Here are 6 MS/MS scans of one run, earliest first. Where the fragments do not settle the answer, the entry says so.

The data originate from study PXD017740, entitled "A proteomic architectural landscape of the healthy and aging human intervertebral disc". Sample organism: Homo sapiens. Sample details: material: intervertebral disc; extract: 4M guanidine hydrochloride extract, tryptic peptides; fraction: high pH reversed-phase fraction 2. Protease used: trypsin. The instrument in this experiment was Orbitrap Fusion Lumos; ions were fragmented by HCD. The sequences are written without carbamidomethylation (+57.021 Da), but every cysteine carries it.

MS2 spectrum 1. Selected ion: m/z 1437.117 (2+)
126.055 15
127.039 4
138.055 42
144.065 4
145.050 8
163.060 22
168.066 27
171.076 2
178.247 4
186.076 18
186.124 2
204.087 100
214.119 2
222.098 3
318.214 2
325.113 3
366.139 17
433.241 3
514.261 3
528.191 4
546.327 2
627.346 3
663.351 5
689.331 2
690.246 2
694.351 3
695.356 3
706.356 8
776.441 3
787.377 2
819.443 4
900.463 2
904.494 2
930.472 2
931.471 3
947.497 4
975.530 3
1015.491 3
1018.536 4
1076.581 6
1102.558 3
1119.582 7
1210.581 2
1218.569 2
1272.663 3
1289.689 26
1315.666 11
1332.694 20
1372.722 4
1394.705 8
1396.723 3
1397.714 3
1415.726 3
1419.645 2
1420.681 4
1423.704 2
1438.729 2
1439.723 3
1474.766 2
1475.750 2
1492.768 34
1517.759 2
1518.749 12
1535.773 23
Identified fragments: 663.351 (y5), 776.441 (y6), 904.494 (y7), 975.530 (y8), 1076.581 (y9), 214.119 (b2), 514.261 (b5), 627.346 (b6), 787.377 (b7), 900.463 (b8), 1015.491 (b9), 186.124 (a2), 138.055 (oxonium HexNAc fragment), 144.065 (oxonium HexNAc fragment), 168.066 (oxonium HexNAc-2H2O), 186.076 (oxonium HexNAc-H2O), 204.087 (oxonium HexNAc), 366.139 (oxonium HexHexNAc), 528.191 (oxonium Hex2HexNAc), 1289.689 (Y0), 1492.768 (Y1)
Call: NVTAQICIDKK plus an N-glycan near 1582 Da; its composition is open, taking the precursor as the M+2 isotope peak
How sure: 90%

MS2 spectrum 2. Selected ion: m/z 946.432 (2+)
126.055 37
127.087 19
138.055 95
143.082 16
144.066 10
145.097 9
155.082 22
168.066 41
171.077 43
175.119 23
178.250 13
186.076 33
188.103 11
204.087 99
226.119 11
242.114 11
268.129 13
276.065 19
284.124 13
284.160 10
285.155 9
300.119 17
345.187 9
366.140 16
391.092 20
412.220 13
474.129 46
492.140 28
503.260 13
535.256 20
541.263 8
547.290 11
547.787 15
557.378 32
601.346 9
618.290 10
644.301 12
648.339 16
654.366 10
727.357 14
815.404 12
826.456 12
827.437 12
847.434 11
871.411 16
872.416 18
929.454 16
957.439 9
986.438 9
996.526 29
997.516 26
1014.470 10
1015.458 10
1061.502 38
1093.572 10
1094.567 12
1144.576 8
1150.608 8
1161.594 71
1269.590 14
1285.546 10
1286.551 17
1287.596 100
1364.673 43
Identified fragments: 535.256 (y4), 648.339 (y5), 847.434 (y7), 138.055 (oxonium HexNAc fragment), 144.066 (oxonium HexNAc fragment), 168.066 (oxonium HexNAc-2H2O), 186.076 (oxonium HexNAc-H2O), 204.087 (oxonium HexNAc), 366.140 (oxonium HexHexNAc), 1161.594 (Y0), 1364.673 (Y1)
Call: N[Glycan:HexNAc2Hex2]VTAQICIDK
How sure: 90%
Elemental formula: C76H130N16O37S
Calculated mass: 1890.8504 Da
Protein match: Collagen alpha-1(VI) chain (COL6A1, P12109)

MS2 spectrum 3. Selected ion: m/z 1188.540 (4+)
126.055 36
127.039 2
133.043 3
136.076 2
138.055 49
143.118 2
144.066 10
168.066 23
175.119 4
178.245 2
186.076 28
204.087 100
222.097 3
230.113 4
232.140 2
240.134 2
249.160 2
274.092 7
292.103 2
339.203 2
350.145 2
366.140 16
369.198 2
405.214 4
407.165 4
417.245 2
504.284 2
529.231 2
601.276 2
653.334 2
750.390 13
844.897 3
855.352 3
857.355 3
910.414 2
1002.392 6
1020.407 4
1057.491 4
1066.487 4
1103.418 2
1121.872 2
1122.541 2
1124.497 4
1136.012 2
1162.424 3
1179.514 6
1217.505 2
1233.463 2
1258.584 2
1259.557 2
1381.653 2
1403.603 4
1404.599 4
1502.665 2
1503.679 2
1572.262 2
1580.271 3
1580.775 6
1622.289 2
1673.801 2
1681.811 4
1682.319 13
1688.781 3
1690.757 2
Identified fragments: 653.334 (y6), 750.390 (y7), 910.414 (y8), 1057.491 (y9), 1259.557 (y11), 1403.603 (y13), 1502.665 (y14), 1688.781 (y16), 844.897 (y16^2), 405.214 (b3), 504.284 (b4), 249.160 (a2), 138.055 (oxonium HexNAc fragment), 144.066 (oxonium HexNAc fragment), 168.066 (oxonium HexNAc-2H2O), 186.076 (oxonium HexNAc-H2O), 204.087 (oxonium HexNAc), 274.092 (oxonium NeuAc-H2O), 292.103 (oxonium NeuAc), 366.140 (oxonium HexHexNAc), 1580.271 (Y0^2), 1681.811 (Y1^2), 133.043 (immonium C(cam)), 136.076 (immonium Y), 1404.599 (y13+i), 1503.679 (y14+i), 1580.775 (Y0^2+i), 1682.319 (Y1^2+i)
Call: YIQVVYLHNNN[Glycan:HexNAc4Hex3NeuAc1]ISVVGSSDFCPPGHNTK isolated at M+2
How sure: 90%
Elemental formula: C201H310N44O86S
Calculated mass: 4748.0957 Da
Protein match: Decorin (DCN, P07585)

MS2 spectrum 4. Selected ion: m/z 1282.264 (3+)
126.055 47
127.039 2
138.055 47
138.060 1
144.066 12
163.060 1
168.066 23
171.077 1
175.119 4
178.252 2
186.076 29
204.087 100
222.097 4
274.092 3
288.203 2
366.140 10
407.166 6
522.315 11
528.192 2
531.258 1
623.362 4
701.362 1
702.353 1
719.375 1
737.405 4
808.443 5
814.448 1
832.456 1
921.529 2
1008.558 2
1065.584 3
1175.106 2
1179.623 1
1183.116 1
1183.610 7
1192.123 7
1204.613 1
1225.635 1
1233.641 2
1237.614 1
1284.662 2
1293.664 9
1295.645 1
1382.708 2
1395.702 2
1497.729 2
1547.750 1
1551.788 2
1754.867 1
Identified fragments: 175.119 (y1), 288.203 (y2), 522.315 (y4), 623.362 (y5), 737.405 (y6), 808.443 (y7), 921.529 (y8), 1008.558 (y9), 1065.584 (y10), 1179.623 (y11), 1551.788 (y15), 719.375 (b7), 832.456 (b8), 1204.613 (b12), 701.362 (b7-H2O), 814.448 (b8-H2O), 138.055 (oxonium HexNAc fragment), 144.066 (oxonium HexNAc fragment), 168.066 (oxonium HexNAc-2H2O), 186.076 (oxonium HexNAc-H2O), 204.087 (oxonium HexNAc), 366.140 (oxonium HexHexNAc), 528.192 (oxonium Hex2HexNAc), 1192.123 (Y0^2), 1293.664 (Y1^2)
Call: LGLSFNSISAVDN[Glycan:HexNAc4Hex4]GSLANTPHLR isolated at M+1
How sure: 90%
Elemental formula: C159H259N35O74
Calculated mass: 3842.7580 Da
Protein match: Decorin (DCN, P07585)

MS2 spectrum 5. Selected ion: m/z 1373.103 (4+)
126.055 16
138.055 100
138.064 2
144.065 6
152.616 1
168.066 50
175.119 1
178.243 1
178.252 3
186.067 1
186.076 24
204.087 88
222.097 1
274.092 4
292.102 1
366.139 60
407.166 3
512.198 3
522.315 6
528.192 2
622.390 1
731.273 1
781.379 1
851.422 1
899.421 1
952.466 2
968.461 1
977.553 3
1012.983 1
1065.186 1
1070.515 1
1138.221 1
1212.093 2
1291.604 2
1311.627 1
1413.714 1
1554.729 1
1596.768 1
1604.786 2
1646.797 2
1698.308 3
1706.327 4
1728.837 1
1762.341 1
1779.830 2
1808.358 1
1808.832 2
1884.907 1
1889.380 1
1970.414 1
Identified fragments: -
Call: unidentified

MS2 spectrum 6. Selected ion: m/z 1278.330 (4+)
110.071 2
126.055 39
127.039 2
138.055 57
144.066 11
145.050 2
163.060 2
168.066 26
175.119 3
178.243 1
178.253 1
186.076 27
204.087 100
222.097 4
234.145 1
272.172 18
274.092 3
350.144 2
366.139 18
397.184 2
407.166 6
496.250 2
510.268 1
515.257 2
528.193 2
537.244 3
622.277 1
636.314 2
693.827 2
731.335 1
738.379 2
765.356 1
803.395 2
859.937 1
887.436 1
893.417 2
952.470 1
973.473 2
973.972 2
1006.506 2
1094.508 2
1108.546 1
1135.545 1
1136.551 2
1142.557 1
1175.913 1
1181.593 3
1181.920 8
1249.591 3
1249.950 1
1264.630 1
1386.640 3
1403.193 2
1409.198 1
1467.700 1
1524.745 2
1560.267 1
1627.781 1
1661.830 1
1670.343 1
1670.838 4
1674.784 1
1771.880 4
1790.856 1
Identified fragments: 175.119 (y1), 537.244 (y5), 636.314 (y6), 765.356 (y7), 893.417 (y8), 1006.506 (y9), 1135.545 (y10), 1249.591 (y11), 1386.640 (y12), 693.827 (y12^2), 1627.781 (y14), 1790.856 (y15), 952.470 (y16^2), 496.250 (b5), 738.379 (b7), 138.055 (oxonium HexNAc fragment), 144.066 (oxonium HexNAc fragment), 168.066 (oxonium HexNAc-2H2O), 186.076 (oxonium HexNAc-H2O), 204.087 (oxonium HexNAc), 366.139 (oxonium HexHexNAc), 528.193 (oxonium Hex2HexNAc), 1181.593 (Y1^3), 1670.343 (Y0^2), 1771.880 (Y1^2), 397.184 (int PNNA), 510.268 (int PNNAL), 110.071 (immonium H), 1181.920 (Y1^3+i), 1670.838 (Y0^2+i)
Call: VPNNALEGLENLTALYLQHNEIQEVGSSMR carrying about 1769 Da of N-glycan of unsettled composition, taking the precursor as the M+2 isotope peak
How sure: 90%